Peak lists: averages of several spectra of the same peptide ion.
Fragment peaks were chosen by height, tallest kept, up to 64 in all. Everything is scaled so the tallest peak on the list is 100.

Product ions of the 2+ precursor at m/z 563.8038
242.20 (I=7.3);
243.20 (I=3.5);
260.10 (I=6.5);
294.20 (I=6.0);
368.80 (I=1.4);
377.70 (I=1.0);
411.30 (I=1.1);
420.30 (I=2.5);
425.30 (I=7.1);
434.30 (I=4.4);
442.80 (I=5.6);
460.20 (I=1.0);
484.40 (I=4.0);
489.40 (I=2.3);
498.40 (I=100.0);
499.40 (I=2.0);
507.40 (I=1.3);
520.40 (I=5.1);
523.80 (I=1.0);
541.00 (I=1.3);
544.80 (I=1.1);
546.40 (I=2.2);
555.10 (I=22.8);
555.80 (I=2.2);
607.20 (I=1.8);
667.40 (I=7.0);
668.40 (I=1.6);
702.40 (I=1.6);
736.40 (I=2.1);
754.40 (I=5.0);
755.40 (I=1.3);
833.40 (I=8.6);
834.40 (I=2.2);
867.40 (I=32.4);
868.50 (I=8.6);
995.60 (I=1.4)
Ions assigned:
- y2, 260.10
- y7, 833.40
- b2, 294.20
- b4, 520.40
- b5, 667.40
- b6, 754.40
- b7, 867.40
- b7++, 434.30
- b8++, 498.40
- y2-H2O, 242.20
- precursor-H2O++, 555.10
- b5 iso1, 668.40
- b6 iso1, 755.40
- y7 iso1, 834.40
- b7 iso1, 868.50
Rank 1: RHPEFSIQL
Confidence: 99%
Bonds covered: 6 of 8 | Protein's organism: Gallus gallus

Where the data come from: The sample originates from Gallus gallus. Ions fragmented via CID. Fragment masses are of low resolution, good to about 0.5 m/z.